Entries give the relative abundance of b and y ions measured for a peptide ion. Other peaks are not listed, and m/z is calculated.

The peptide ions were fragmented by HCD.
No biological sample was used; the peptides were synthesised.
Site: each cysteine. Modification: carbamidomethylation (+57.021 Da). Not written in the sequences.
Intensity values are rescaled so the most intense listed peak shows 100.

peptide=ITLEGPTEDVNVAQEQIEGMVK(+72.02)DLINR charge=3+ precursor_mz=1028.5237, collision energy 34
175.1190 23 y1
215.1390 20 b2
289.1619 34 y2
328.2231 4 b3
402.2459 27 y3
457.2657 12 b4
515.3300 39 y4
630.3569 41 y5
830.4730 55 y6
841.4302 6 b8
929.5414 38 y7
956.4571 19 b9
1055.5255 13 b10
1060.5819 16 y8
1117.6034 89 y9
1169.5685 24 b11
1246.6460 100 y10
1268.6368 17 b12
1339.6740 6 b13
1359.7301 32 y11
1487.7887 13 y12
1616.8312 9 y13

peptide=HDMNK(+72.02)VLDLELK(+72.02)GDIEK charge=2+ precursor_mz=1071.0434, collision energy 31
147.1128 100 y1
253.0931 30 b2
276.1554 10 y2
384.1336 6 b3
498.1765 10 b4
504.2664 2 y4
561.2878 23 y5
698.2927 24 b5
761.4039 14 y6
797.3610 33 b6
822.4587 3 y13++
874.4880 10 y7
879.4802 3 y14++
910.4451 5 b7
1003.5306 10 y8
1025.4720 16 b8
1116.6146 8 y9
1138.5562 6 b9
1231.6416 24 y10
1267.5988 6 b10
1344.7257 16 y11
1380.6827 1 b11
1443.7941 5 y12
1580.7988 2 b12
1865.9314 1 b15
1888.9937 2 y15

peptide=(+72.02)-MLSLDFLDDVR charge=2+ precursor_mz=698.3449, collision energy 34
175.1190 18 y1
204.0689 23 b1
274.1874 74 y2
317.1530 28 b2
389.2143 15 y3
404.1850 12 b3
440.2140 2 y7++
504.2412 12 y4
617.3253 16 y5
764.3937 39 y6
879.4207 100 y7
992.5048 26 y8
1079.5367 49 y9
1192.6208 5 y10

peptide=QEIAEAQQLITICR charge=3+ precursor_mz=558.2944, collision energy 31
175.1190 40 y1
224.6205 3 y3++
258.1085 17 b2
331.6863 7 y5++
335.1496 15 y2
371.1925 20 b3
442.2296 8 b4
448.2337 22 y3
549.2814 100 y4
571.2722 26 b5
642.3093 17 b6
662.3654 75 y5
708.3874 2 y12++
770.3679 9 b7
775.4495 51 y6
898.4265 18 b8
903.5081 15 y7
1011.5106 4 b9
1031.5667 1 y8

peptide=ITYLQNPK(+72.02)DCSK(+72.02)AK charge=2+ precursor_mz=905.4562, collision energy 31
147.1128 60 y1
215.1390 61 b2
218.1499 35 y2
378.2024 100 b3
418.2660 19 y3
491.2864 23 b4
505.2980 20 y4
573.2955 10 b9++
619.3450 16 b5
696.8268 1 b11++
733.3879 18 b6
780.3557 5 y6

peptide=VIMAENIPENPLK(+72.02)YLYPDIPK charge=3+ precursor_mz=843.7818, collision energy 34
147.1128 73 y1
213.1598 35 b2
244.1656 100 y2
344.2002 24 b3
357.2496 21 y3
569.3293 68 y5
732.3926 40 y6
771.4069 66 b7
1008.5400 48 y8
1521.7981 14 b13

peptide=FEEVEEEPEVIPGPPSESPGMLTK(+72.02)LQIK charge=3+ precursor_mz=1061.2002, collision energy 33
147.1128 15 y1
260.1969 16 y2
277.1183 24 b2
406.1609 22 b3
505.2293 15 b4
600.8547 12 y10++
634.2719 6 b5
763.3145 9 b6
800.9344 6 y14++
802.5033 16 y6
849.4608 100 y15++
877.9715 9 y16++
892.3571 18 b7
926.4979 74 y17++
983.0399 17 y18++
1103.6493 7 y9
1200.7020 47 y10
1287.7341 27 y11
1600.8615 30 y14
1851.9884 15 y17

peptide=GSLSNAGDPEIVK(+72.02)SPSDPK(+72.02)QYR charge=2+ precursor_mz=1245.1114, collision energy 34
175.1190 13 y1
258.1448 4 b3
338.1823 4 y2
702.3053 4 b8
763.4097 100 y5
1041.4847 3 b11
1062.5215 30 y8
1149.5535 27 y9
1349.6696 25 y10
1448.7380 16 y11
1561.8220 8 y12
1787.9174 20 y14

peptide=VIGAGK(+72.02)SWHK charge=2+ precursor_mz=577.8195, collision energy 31
147.1128 58 y1
213.1598 33 b2
270.1812 17 b3
284.1717 18 y2
341.2183 3 b4
379.2032 2 y5++
398.2398 1 b5
407.7140 5 y6++
443.2325 12 y7++
470.2510 8 y3
471.7432 32 y8++
528.2853 37 y9++
557.2831 12 y4
598.3559 2 b6
757.3992 4 y5
814.4206 23 y6
871.4672 1 b8
885.4577 9 y7
942.4792 100 y8
1008.5261 2 b9
1055.5632 11 y9

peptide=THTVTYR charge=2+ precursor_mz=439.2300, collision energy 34
175.1190 22 y1
338.1823 1 y2
439.2299 100 y3

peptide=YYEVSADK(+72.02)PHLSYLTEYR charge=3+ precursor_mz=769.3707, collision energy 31
175.1190 56 y1
327.1339 100 b2
338.1823 62 y2
341.1819 3 y5++
456.1765 67 b3
467.2249 6 y3
555.2449 7 b4
639.8275 48 y10++
642.2770 1 b5
681.3566 11 y5
688.3301 16 b11++
739.8856 56 y11++
797.3990 9 y12++
832.9175 25 y13++
844.4199 9 y6
876.4336 88 y14++
925.9678 22 y15++
931.4520 58 y7
990.4891 35 y16++
1044.5360 25 y8
1066.4966 3 b17++
1072.0208 4 y17++
1125.5099 7 b9
1181.5950 15 y9
1278.6477 73 y10
1593.7908 8 y12
1738.8323 1 b14

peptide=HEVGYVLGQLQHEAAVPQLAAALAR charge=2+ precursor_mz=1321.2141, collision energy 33
175.1190 22 y1
246.1561 6 y2
267.1088 25 b2
366.1772 13 b3
423.1987 8 b4
430.2773 8 y4
501.3144 11 y5
572.3515 9 y6
586.2620 25 b5
685.3304 17 b6
798.4145 14 b7
855.4359 8 b8
910.5469 100 y9
983.4945 14 b9
1009.6153 13 y10
1080.6523 10 y11
1096.5786 15 b10
1138.6292 6 y22++
1151.6896 22 y12
1224.6372 9 b11
1280.7321 22 y13
1417.7910 24 y14
1490.7386 5 b13
1545.8496 9 y15
1658.9337 5 y16
1731.8813 10 b16
1844.0137 10 y18
1957.0978 10 y19

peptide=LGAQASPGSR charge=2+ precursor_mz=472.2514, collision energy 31
171.1128 59 b2
175.1190 23 y1
242.1499 21 b3
252.1323 3 y5++
262.1510 5 y2
287.6508 1 y6++
319.1725 8 y3
351.6801 7 y7++
370.2085 18 b4
387.1987 6 y8++
415.7094 1 y9++
416.2252 59 y4
503.2572 56 y5
528.2776 3 b6
574.2944 100 y6
702.3529 33 y7
773.3900 14 y8
830.4115 46 y9

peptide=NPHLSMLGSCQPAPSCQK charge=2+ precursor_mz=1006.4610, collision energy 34
147.1128 8 y1
349.1619 18 b3
435.2020 14 y3
522.2341 8 y4
619.2868 100 y5
787.3767 54 y7
1219.5194 31 y11
1225.5453 8 b11
1332.6035 9 y12
1463.6439 10 y13
1550.6760 17 y14